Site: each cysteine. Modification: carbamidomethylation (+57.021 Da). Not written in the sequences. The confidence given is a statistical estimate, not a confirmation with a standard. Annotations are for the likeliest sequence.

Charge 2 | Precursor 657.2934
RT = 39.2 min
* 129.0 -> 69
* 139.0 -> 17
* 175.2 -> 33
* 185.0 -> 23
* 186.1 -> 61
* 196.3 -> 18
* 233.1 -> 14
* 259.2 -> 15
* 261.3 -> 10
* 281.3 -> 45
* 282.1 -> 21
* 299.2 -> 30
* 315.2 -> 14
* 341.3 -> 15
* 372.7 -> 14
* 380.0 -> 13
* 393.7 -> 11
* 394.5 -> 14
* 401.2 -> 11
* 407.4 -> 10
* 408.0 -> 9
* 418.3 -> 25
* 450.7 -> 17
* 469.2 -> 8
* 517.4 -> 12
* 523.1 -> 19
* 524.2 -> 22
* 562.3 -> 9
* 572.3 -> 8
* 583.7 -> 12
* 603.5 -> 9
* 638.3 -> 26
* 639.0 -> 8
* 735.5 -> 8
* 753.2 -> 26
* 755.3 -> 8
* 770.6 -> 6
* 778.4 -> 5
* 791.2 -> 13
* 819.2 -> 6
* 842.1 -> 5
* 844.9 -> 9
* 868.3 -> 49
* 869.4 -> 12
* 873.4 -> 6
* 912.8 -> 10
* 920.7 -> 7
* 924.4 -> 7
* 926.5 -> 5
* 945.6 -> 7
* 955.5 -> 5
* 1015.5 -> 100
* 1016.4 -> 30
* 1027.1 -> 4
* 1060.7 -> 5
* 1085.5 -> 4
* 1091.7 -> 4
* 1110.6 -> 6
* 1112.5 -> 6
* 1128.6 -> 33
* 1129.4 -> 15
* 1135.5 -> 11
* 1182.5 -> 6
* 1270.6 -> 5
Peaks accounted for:
mz,ion
175.2,y1
523.1,y4
638.3,y5
753.2,y6
868.3,y7
1015.5,y8
1128.6,y9
186.1,b2
299.2,b3
791.2,b7
1110.6,y9-H2O
418.3,a4
281.3,b5 2+ or b3-H2O
869.4,y7 isotope
1016.4,y8 isotope
Rank 1: GKLFDDDSCTR
P(correct): 0.99
PTMs: only the fixed ones
Formula: C53H84N16O21S
Monoisotopic mass: 1312.5718 Da
Precursor error: +0.4 ppm
Backbone bonds with an ion: 7 of 10
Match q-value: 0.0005
Protein: Integrin beta (itgb3b, Q3LTM5)
Taxon: Danio rerio
Observed mass: 1312.572 Da
Order not fixed by the main ion series: G1-K2, S8-T10

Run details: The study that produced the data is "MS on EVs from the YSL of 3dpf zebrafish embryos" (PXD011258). Material from Danio rerio was analysed. Protein cleavage by trypsin. Acquisition: HCD on LTQ Orbitrap. MS2 resolution: low (0.5 m/z tolerance).